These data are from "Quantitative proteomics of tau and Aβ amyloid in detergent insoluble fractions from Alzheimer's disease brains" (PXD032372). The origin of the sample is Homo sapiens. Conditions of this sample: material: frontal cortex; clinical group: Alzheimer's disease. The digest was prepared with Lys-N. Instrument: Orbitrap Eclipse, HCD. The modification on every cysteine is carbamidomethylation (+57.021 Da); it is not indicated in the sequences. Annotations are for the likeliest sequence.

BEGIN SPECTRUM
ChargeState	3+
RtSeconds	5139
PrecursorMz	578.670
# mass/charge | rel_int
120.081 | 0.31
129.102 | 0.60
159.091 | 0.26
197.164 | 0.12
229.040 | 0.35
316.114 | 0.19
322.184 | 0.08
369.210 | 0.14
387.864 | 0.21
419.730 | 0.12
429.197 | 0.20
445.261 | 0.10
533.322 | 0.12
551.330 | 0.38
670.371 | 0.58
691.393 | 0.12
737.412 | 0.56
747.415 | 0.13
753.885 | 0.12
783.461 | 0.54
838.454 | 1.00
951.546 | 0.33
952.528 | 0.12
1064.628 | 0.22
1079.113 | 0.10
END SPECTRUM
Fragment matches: y2 at 322.18 | y4 at 551.33 | y5 at 737.41 | y5^2+ at 369.21 | y6 at 838.45 | y6^2+ at 419.73 | y7 at 951.55 | y8 at 1064.63 | b6 at 670.37 | b7 at 783.46 | y4-H2O at 533.32 | internal-DEA at 316.11 | internal-IDEA at 429.20 | immonium F at 120.08 | immonium W at 159.09
Call: KIDEAILITWTKRF
Assignment confidence: 0.90
PTMs: none | Backbone bonds with an ion: 6 of 13 | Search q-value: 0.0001 | Protein match: Hexokinase-1 (HK1, P19367) | Residues: 162-175 | Species: Homo sapiens | Stretches of unproven order: K1-I6, T11-K12, R13-F14